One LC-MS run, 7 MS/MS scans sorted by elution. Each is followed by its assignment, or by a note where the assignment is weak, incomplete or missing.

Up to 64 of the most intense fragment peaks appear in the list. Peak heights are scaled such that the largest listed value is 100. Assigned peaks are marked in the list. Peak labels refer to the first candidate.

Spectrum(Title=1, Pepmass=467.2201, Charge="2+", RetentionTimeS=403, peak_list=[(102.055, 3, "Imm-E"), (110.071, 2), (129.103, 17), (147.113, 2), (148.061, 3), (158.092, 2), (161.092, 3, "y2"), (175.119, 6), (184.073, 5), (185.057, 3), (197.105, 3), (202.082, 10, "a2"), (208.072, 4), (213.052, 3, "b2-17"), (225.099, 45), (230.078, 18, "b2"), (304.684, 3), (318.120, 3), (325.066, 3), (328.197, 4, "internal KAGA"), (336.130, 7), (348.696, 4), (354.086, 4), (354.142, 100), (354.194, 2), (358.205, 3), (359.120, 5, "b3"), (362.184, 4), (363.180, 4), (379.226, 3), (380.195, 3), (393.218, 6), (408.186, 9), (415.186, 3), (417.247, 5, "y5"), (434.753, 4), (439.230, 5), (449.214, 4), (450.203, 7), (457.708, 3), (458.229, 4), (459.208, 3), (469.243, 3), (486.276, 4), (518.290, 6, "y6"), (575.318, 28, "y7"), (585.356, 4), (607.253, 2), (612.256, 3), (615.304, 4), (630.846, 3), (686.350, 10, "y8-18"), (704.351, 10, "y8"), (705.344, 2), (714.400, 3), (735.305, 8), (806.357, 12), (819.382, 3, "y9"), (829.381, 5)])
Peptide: NDEGTKAGAA
Estimated probability: 99%
Modifications: none
Precursor neutral mass: 932.426 Da
Order taken from the database: K6-G8

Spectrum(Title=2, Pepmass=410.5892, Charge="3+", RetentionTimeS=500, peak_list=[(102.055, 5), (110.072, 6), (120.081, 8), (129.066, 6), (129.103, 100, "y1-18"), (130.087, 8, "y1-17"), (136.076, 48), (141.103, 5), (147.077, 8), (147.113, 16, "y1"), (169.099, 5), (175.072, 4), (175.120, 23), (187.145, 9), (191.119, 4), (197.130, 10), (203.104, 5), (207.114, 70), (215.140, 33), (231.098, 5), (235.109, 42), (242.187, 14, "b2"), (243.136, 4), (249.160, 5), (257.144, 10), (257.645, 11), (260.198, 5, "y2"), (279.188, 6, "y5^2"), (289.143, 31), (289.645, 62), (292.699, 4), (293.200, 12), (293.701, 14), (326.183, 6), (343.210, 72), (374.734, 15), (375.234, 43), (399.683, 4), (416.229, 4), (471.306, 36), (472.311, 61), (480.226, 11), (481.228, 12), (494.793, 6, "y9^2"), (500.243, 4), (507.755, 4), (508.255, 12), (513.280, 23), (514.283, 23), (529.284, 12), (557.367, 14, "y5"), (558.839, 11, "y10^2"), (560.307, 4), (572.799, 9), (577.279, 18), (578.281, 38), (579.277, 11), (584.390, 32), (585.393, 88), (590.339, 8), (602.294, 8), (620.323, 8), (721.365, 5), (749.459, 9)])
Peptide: IKDTSKPVTLK
Estimated probability: 90%
Modifications: none
Precursor neutral mass: 1228.746 Da
Order taken from the database: D3-K6, P7-T9

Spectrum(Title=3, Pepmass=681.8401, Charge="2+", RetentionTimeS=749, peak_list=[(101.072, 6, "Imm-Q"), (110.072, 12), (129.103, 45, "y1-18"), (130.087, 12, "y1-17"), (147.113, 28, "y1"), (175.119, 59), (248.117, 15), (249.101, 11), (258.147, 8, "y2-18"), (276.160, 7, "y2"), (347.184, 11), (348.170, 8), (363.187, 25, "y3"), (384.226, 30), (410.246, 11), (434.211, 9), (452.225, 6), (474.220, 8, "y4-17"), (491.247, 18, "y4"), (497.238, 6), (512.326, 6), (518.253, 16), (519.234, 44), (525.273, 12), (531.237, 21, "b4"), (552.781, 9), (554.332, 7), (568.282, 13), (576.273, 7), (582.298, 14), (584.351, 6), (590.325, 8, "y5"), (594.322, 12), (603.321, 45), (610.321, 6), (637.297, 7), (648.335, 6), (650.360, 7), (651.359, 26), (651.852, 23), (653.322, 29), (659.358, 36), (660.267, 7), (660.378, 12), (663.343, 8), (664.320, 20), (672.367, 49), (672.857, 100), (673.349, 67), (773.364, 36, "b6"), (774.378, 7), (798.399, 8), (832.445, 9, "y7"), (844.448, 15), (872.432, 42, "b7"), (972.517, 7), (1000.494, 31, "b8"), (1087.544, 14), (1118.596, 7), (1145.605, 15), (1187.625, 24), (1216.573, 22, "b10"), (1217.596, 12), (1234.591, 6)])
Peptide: RMQDELVQSEK
Estimated probability: 99%
Modifications: none
Precursor neutral mass: 1361.666 Da
Order taken from the database: R1-D4, E5-L6

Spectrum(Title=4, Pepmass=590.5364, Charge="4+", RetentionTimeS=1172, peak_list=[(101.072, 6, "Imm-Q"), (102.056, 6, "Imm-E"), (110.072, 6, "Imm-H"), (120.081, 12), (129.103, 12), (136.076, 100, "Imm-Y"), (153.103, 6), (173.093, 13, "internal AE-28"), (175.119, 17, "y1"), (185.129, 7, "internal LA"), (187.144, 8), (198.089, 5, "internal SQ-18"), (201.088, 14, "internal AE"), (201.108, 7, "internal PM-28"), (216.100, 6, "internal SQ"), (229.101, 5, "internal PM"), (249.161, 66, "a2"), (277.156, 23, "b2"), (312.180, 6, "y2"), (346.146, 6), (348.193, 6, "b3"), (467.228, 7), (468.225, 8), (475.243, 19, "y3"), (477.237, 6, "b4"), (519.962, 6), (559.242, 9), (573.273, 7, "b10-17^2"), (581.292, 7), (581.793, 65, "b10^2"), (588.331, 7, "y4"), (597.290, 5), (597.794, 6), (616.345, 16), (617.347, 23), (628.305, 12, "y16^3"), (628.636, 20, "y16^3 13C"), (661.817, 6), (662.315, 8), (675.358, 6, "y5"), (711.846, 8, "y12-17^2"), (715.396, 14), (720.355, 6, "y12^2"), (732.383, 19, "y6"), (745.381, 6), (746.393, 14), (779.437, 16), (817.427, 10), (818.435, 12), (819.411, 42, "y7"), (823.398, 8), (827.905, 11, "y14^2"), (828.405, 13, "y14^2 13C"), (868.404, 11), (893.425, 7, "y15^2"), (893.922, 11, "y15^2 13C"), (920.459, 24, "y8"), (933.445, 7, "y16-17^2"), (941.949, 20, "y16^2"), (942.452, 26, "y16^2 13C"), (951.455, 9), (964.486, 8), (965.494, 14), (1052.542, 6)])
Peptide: YLAEPMSQKNNYTSGSIYHR
Estimated probability: 99%
Modifications: none
Precursor neutral mass: 2358.116 Da
Order taken from the database: Y1-L2, S7-Q8, K9-N10, N11-Y12

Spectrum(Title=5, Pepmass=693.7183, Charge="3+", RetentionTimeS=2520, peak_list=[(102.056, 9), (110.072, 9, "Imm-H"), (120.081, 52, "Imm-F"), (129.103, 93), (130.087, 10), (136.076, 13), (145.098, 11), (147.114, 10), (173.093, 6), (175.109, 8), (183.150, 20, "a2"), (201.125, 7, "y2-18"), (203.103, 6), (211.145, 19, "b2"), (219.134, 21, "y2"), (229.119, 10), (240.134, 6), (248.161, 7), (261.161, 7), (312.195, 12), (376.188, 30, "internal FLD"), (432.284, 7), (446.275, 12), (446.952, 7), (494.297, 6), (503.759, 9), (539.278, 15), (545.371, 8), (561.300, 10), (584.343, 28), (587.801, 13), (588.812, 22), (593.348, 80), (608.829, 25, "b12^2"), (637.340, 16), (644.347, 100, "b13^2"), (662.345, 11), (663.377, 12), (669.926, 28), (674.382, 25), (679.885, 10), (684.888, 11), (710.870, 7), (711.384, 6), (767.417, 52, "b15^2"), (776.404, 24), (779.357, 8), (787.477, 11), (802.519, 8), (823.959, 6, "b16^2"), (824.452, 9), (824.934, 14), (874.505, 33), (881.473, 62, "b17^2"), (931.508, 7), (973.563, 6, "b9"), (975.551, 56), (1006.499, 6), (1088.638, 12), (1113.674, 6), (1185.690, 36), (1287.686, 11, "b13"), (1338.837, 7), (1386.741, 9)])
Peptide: IPHALRGLDGADAVFLDVIS
Estimated probability: 90%
Modifications: none
Precursor neutral mass: 2078.133 Da
Order taken from the database: I1-P2, H3-D9, G10-D12, V14-F15, I19-S20
Probable co-eluting peptide: TTPLTSILDGITR, charge 2, m/z 694.40; its peaks: b2 203.103, y4 446.275, y5 561.300, y6 674.382, y7 787.477, y8 874.505, y9 975.551, y10 1088.638, y11 1185.690

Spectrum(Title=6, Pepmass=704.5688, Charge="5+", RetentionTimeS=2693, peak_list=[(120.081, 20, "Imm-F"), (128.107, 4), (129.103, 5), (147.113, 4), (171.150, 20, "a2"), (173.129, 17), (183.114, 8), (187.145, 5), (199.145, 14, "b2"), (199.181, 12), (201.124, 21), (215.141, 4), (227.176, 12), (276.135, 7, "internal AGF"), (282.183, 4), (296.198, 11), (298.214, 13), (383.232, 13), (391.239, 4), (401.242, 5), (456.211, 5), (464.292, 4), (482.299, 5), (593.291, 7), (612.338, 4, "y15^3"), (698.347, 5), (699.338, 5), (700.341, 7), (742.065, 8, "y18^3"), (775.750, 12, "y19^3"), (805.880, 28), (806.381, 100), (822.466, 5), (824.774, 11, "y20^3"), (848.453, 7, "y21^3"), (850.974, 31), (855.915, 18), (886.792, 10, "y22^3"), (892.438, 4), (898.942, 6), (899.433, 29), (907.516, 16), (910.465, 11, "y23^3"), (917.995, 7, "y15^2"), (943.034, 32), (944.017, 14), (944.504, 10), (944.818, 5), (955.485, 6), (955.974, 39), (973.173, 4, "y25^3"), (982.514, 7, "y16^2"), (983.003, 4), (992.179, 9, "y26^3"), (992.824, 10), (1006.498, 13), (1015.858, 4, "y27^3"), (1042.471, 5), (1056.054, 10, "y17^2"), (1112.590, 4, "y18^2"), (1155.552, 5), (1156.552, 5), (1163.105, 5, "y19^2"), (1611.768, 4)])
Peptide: VVAGFAGSTADAFTLFEHFEAKLEEHRGNLVR
Estimated probability: 90%
Modifications: none
Precursor neutral mass: 3517.808 Da
Order taken from the database: A3-F5, S8-T9, H18-R32

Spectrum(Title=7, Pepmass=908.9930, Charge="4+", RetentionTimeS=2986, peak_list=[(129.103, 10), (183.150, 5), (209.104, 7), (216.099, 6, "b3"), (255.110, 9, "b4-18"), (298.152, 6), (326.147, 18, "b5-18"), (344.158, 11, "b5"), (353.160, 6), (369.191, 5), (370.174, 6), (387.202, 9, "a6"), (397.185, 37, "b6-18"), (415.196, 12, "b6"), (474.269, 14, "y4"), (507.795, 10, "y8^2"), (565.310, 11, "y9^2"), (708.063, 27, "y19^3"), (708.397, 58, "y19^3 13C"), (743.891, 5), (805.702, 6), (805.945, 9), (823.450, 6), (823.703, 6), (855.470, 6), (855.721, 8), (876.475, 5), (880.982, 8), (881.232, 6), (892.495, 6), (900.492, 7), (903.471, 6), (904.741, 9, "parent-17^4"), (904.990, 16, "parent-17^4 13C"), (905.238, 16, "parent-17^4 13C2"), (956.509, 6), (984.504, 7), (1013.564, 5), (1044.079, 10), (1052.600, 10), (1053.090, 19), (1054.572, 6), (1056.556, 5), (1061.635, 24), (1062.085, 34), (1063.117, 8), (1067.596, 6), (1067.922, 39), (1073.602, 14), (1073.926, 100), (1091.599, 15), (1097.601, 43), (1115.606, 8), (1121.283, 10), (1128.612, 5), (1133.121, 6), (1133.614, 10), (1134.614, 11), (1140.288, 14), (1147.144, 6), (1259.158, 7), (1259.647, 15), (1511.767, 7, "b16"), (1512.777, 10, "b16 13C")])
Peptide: GGTGAAPTMIRDNVGIPIELALAAVDDRLRDEGIR
Estimated probability: 60%
Precursor neutral mass: 3631.943 Da

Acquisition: The study's record names Nitratidesulfovibrio vulgaris str. Hildenborough and Methanococcus maripaludis S2. Sample conditions: material: whole cells; medium: CCMA medium, anaerobic, 37 °C; time: stationary phase. The peptides come from proteins digested with trypsin. The spectra come from Orbitrap Exploris 480, and fragmentation was by HCD.